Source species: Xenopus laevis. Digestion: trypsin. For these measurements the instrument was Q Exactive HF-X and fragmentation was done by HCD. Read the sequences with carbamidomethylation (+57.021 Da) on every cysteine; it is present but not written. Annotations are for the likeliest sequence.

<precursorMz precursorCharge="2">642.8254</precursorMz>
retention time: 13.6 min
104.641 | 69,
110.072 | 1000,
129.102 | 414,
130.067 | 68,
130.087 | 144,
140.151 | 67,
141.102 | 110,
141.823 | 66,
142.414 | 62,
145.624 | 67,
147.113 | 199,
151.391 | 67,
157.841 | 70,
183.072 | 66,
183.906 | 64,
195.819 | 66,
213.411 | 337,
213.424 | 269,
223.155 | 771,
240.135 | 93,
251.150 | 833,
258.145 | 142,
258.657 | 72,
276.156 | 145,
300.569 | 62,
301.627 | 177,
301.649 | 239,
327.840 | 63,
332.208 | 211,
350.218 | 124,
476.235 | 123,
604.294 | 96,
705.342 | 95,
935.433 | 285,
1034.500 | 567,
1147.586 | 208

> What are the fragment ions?
147.113 y1, 276.156 y2, 476.235 y4, 604.294 y5, 705.342 y6, 935.433 y8, 1034.500 y9, 1147.586 y10, 251.150 b2, 350.218 b3, 129.102 y1-H2O, 130.087 y1-NH3, 258.145 y2-H2O, 332.208 b3-H2O, 223.155 a2, 110.072 immonium H

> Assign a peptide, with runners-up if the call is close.
HLVTETQAEEK
Assignment confidence: secure